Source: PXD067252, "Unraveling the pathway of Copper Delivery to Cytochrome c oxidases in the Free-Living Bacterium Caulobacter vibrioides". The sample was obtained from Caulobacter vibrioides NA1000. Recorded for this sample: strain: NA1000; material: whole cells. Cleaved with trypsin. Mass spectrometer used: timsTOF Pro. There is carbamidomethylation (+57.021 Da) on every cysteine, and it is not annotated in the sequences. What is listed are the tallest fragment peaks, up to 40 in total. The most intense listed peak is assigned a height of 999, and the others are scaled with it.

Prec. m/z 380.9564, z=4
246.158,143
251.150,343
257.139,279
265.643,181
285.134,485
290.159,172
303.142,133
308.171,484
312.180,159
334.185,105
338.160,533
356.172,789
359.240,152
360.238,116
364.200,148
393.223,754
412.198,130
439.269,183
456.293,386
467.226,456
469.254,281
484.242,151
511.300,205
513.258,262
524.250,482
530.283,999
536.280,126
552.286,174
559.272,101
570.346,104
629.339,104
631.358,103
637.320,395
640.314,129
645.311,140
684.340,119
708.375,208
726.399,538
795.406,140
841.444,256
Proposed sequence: SAIGHLTDPVHFAR
Confidence in the match: 90%
Mods: none
Protein: Cytosine-specific methyltransferase (CCNA_01085, A0A0H3C5I3)
Species: Caulobacter vibrioides
Order taken from the database: S1-T7, A13-R14
Matched peaks:
  530.28 y4
  393.22 y3
  726.40 y6
  308.17 internal-IGH
  467.23 internal-HLTD
  513.26 y4-NH3
  841.44 y7
  708.38 y13-H2O^2
  265.64 y4^2
  246.16 y2
  795.41 b8
  334.19 internal-PVH
  629.34 y5
Likely also present: AFHLTNPIAR, 3+, precursor 380.55. Ions: b3 356.17, y3 359.24, y4 456.29, b4 469.25